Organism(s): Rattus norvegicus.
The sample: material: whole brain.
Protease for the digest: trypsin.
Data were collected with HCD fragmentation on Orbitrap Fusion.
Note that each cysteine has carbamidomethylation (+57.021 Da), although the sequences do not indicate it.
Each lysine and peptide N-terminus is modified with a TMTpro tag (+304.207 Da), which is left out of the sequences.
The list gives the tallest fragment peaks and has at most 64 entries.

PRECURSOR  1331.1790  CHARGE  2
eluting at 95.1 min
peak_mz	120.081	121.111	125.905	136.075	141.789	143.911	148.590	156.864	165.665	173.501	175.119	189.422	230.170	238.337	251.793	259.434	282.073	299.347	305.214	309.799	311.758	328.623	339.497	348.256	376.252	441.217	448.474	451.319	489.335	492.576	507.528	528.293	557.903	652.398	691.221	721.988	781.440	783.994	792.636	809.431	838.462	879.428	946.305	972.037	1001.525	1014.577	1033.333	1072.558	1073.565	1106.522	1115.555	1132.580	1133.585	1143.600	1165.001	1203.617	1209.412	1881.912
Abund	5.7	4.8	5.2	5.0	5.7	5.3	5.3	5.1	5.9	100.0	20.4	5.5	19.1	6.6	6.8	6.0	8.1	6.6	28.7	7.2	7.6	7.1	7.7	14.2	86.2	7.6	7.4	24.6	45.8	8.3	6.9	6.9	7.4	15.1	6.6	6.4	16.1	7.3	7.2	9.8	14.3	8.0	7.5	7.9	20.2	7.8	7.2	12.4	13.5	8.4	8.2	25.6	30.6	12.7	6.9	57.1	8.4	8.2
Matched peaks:
120.081: Imm-F
136.075: Imm-Y
175.119: y1
305.214: cleaved tag
348.256: a1
376.252: b1
489.335: b2
652.398: b3
781.440: b4
809.431: y6
838.462: b5
1001.525: b6
1072.558: b7
1073.565: b7 isotope
1115.555: y9-NH3
1132.580: y9
1133.585: y9 isotope
1143.600: b8
1203.617: y10
Candidates:
* ALYEGYAAVTDAPPECFLTLR, probability 0.99
Formula: C115[13C]7H186N26[15N]2O36S; Theoretical neutral mass: 2660.3481 Da; Share of listed intensity explained: 53%; Cleavages seen: 12 of 20; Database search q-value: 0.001; Order not fixed by the main ion series: V9-D11, P13-E15, C16-L20